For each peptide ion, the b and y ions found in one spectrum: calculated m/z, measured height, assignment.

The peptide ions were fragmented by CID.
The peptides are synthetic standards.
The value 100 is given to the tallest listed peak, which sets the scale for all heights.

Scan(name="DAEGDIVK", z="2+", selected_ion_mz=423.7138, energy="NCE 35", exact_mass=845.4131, peak_list=[(660.356, 100.00, "y6"), (531.314, 84.86, "y5"), (187.071, 49.12, "b2"), (316.114, 24.90, "b3"), (359.265, 21.89, "y3"), (246.181, 21.22, "y2"), (700.315, 15.66, "b7"), (330.682, 8.32, "y6 2+"), (601.246, 8.12, "b6"), (147.113, 7.59, "y1"), (366.200, 5.11, "y7 2+"), (474.292, 4.17, "y4"), (488.162, 2.81, "b5"), (373.135, 2.60, "b4"), (266.160, 0.69, "y5 2+"), (731.393, 0.51, "y7")])

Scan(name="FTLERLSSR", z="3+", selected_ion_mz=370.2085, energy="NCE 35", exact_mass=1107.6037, peak_list=[(430.751, 100.00, "y7 2+"), (481.275, 35.08, "y8 2+"), (249.123, 12.05, "b2"), (309.688, 2.64, "y5 2+"), (349.183, 2.16, "y3"), (374.209, 1.11, "y6 2+"), (462.267, 0.71, "y4"), (262.151, 0.43, "y2"), (175.095, 0.30, "y3 2+"), (175.119, 0.30, "y1"), (380.721, 0.21, "b6 2+"), (424.237, 0.16, "b7 2+"), (491.250, 0.10, "b4"), (647.351, 0.09, "b5"), (362.207, 0.06, "b3"), (747.411, 0.01, "y6"), (760.435, 0.01, "b6"), (847.467, 0.01, "b7")])

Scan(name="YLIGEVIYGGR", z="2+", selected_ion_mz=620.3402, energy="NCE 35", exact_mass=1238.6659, peak_list=[(963.526, 100.00, "y9"), (850.442, 97.85, "y8"), (452.225, 52.10, "y4"), (277.155, 48.61, "b2"), (565.309, 47.46, "y5"), (664.378, 39.28, "y6"), (482.267, 37.79, "y9 2+"), (788.455, 31.69, "b7"), (675.371, 28.93, "b6"), (289.162, 23.91, "y3"), (951.519, 23.54, "b8"), (576.303, 20.76, "b5"), (793.420, 16.48, "y7"), (390.239, 14.90, "b3"), (1008.540, 5.74, "b9"), (447.260, 4.60, "b4"), (232.140, 2.83, "y2"), (538.809, 2.48, "y10 2+"), (1065.562, 2.41, "b10"), (1076.610, 1.31, "y10"), (175.119, 0.36, "y1"), (397.214, 0.32, "y7 2+"), (425.725, 0.13, "y8 2+"), (283.158, 0.12, "y5 2+")])

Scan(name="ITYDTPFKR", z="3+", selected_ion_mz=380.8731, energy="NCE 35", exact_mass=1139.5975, peak_list=[(463.740, 100.00, "y7 2+"), (514.264, 58.79, "y8 2+"), (324.695, 41.65, "y5 2+"), (215.139, 32.71, "b2"), (493.229, 7.64, "b4"), (152.111, 2.26, "y2 2+"), (274.171, 2.18, "y4 2+"), (547.335, 2.09, "y4"), (303.214, 1.33, "y2"), (648.383, 1.19, "y5"), (763.410, 1.15, "y6"), (175.119, 1.08, "y1"), (450.282, 0.68, "y3"), (225.645, 0.11, "y3 2+"), (594.277, 0.10, "b5"), (378.202, 0.03, "b3"), (926.473, 0.02, "y7"), (966.493, 0.01, "b8")])

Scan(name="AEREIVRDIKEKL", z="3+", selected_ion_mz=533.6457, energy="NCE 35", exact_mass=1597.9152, peak_list=[(605.849, 100.00, "b10 2+"), (670.370, 85.15, "b11 2+"), (485.259, 83.08, "b8 2+"), (734.418, 66.22, "b12 2+"), (486.231, 40.17, "b4"), (557.353, 21.54, "y9 2+"), (427.746, 15.70, "b7 2+"), (630.419, 12.42, "y5"), (260.197, 12.21, "y2"), (541.801, 9.31, "b9 2+"), (517.334, 8.72, "y4"), (599.315, 7.11, "b5"), (621.874, 6.25, "y10 2+"), (745.445, 5.44, "y6"), (389.239, 5.21, "y3"), (500.811, 4.50, "y8 2+"), (315.713, 4.43, "y5 2+"), (698.383, 4.11, "b6"), (969.511, 3.67, "b8"), (357.188, 3.66, "b3"), (854.484, 2.38, "b7"), (451.277, 2.18, "y7 2+"), (201.087, 1.82, "b2"), (195.123, 1.23, "y3 2+"), (373.226, 1.13, "y6 2+"), (259.171, 0.79, "y4 2+"), (764.446, 0.73, "y12 2+"), (300.161, 0.62, "b5 2+"), (179.098, 0.41, "b3 2+"), (901.547, 0.37, "y7"), (1082.595, 0.25, "b9"), (1000.615, 0.06, "y8"), (1113.699, 0.05, "y9")])

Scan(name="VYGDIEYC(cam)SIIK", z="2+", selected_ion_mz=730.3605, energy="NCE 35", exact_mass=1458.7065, peak_list=[(1197.582, 100.00, "y10"), (912.450, 97.17, "y7"), (783.407, 55.66, "y6"), (1025.534, 33.08, "y8"), (620.344, 24.11, "y5"), (548.271, 21.89, "b5"), (677.314, 19.73, "b6"), (435.187, 17.27, "b4"), (263.139, 13.73, "b2"), (460.313, 12.13, "y4"), (1140.561, 11.20, "y9"), (840.377, 8.92, "b7"), (1313.608, 8.29, "b11"), (1000.408, 6.20, "b8"), (1200.524, 6.17, "b10"), (260.197, 4.08, "y2"), (320.160, 4.06, "b3"), (1360.645, 2.74, "y11"), (373.281, 2.35, "y3"), (1087.440, 1.79, "b9"), (513.270, 1.13, "y8 2+"), (392.207, 0.20, "y6 2+"), (570.784, 0.17, "y9 2+"), (599.295, 0.02, "y10 2+")])

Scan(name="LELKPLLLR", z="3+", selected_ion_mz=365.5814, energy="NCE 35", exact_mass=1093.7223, peak_list=[(426.805, 100.00, "y7 2+"), (611.424, 38.55, "y5"), (243.134, 33.52, "b2"), (491.326, 23.56, "y8 2+"), (242.660, 15.50, "b4 2+"), (288.203, 8.48, "y2"), (401.287, 8.11, "y3"), (306.216, 7.65, "y5 2+"), (347.729, 3.87, "b6 2+"), (404.271, 2.35, "b7 2+"), (356.218, 1.55, "b3"), (694.450, 1.31, "b6"), (370.263, 1.11, "y6 2+"), (514.371, 1.05, "y4"), (201.147, 1.00, "y3 2+"), (175.119, 0.76, "y1"), (484.313, 0.67, "b4"), (291.186, 0.40, "b5 2+"), (807.534, 0.35, "b7"), (581.366, 0.27, "b5"), (144.605, 0.21, "y2 2+"), (739.519, 0.21, "y6"), (460.813, 0.08, "b8 2+"), (257.689, 0.05, "y4 2+")])

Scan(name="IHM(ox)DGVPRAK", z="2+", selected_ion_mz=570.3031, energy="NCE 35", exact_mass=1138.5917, peak_list=[(513.761, 100.00, "y9 2+"), (889.456, 95.61, "y8"), (471.304, 84.13, "y4"), (627.394, 72.12, "y6"), (251.150, 69.48, "b2"), (513.213, 48.68, "b4"), (669.302, 43.70, "b6"), (742.421, 29.00, "y7"), (398.186, 23.19, "b3"), (497.250, 12.36, "b9 2+"), (445.232, 11.08, "y8 2+"), (374.251, 6.00, "y3"), (766.355, 4.86, "b7"), (993.493, 3.39, "b9"), (461.732, 2.58, "b8 2+"), (371.714, 2.21, "y7 2+"), (922.456, 1.74, "b8"), (314.200, 1.60, "y6 2+"), (218.150, 0.98, "y2"), (335.155, 0.61, "b6 2+")])

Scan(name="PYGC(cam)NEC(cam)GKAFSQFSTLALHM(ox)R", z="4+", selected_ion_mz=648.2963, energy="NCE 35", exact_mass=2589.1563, peak_list=[(831.708, 100.00, "y21 3+"), (572.297, 59.47, "y4"), (750.306, 51.37, "b13 2+"), (756.419, 42.09, "y6"), (623.975, 38.40, "y16 3+"), (459.213, 31.69, "y3"), (762.885, 25.32, "y13 2+"), (721.261, 22.83, "b6"), (857.466, 22.67, "y7"), (758.347, 20.26, "y19 3+"), (610.316, 19.89, "y10 2+"), (569.226, 19.47, "b10 2+"), (944.498, 17.98, "y8"), (881.292, 17.10, "b7"), (643.334, 16.52, "y5"), (826.932, 16.24, "y14 2+"), (546.287, 15.09, "y9 2+"), (261.123, 14.83, "b2"), (806.022, 14.60, "b21 3+"), (823.840, 14.51, "b14 2+"), (551.624, 11.67, "y14 3+"), (855.443, 11.44, "y15 2+"), (533.708, 10.44, "b9 2+"), (570.631, 10.28, "y15 3+"), (727.366, 10.13, "y12 2+"), (592.218, 10.10, "b5"), (1066.408, 9.50, "b9"), (1066.482, 9.50, "b19 2+"), (322.154, 9.42, "y2"), (322.171, 9.42, "y5 2+"), (286.494, 9.27, "y7 3+"), (286.652, 9.27, "y4 2+"), (917.880, 8.97, "b16 2+"), (867.356, 8.23, "b15 2+"), (686.276, 7.38, "b12 2+"), (938.313, 6.79, "b8"), (378.713, 6.74, "y6 2+"), (1009.940, 6.28, "b18 2+"), (974.422, 6.09, "b17 2+"), (705.003, 4.45, "y18 3+"), (1091.567, 4.26, "y9"), (478.175, 4.21, "b4"), (230.110, 3.99, "y3 2+"), (472.753, 3.71, "y8 2+"), (485.247, 3.71, "y12 3+"), (318.145, 3.55, "b3"), (407.213, 3.33, "y10 3+"), (436.224, 3.18, "y11 3+"), (653.832, 3.16, "y11 2+"), (315.504, 2.40, "y8 3+"), (364.527, 2.39, "y9 3+"), (1137.445, 2.29, "b10"), (1219.625, 1.80, "y10"), (429.237, 1.59, "y7 2+"), (215.116, 1.30, "y5 3+"), (1284.514, 1.28, "b11"), (999.980, 0.91, "y17 2+"), (1135.012, 0.77, "b20 2+"), (1137.017, 0.74, "y19 2+"), (1524.763, 0.71, "y13"), (1371.546, 0.68, "b12"), (1453.726, 0.32, "y12"), (1247.059, 0.31, "y21 2+"), (1165.527, 0.23, "y20 2+")])

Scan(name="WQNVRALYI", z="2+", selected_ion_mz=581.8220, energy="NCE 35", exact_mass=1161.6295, peak_list=[(516.275, 100.00, "b8 2+"), (868.479, 65.67, "b7"), (295.165, 35.86, "y2"), (848.499, 32.81, "y7"), (315.145, 12.13, "b2"), (635.388, 9.12, "y5"), (684.358, 8.73, "b5"), (434.743, 8.29, "b7 2+"), (1031.542, 6.62, "b8"), (528.257, 6.02, "b4"), (734.456, 5.22, "y6"), (479.286, 4.82, "y4"), (755.395, 4.34, "b6"), (424.753, 3.06, "y7 2+"), (429.188, 2.83, "b3"), (408.249, 1.75, "y3"), (976.557, 1.55, "y8"), (342.682, 1.47, "b5 2+"), (378.201, 0.94, "b6 2+"), (367.732, 0.25, "y6 2+"), (318.197, 0.07, "y5 2+")])

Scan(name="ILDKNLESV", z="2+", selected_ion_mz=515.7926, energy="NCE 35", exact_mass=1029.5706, peak_list=[(804.410, 100.00, "y7"), (826.467, 71.83, "b7"), (457.253, 45.92, "b8 2+"), (205.118, 33.64, "y2"), (227.175, 30.64, "b2"), (913.499, 15.30, "b8"), (697.424, 15.14, "b6"), (917.494, 8.61, "y8"), (689.383, 6.49, "y6"), (342.202, 5.04, "b3"), (334.161, 4.91, "y3"), (413.737, 3.58, "b7 2+"), (470.297, 3.33, "b4"), (561.288, 3.27, "y5"), (459.251, 2.83, "y8 2+"), (584.340, 2.55, "b5"), (447.245, 1.61, "y4"), (345.195, 0.40, "y6 2+")])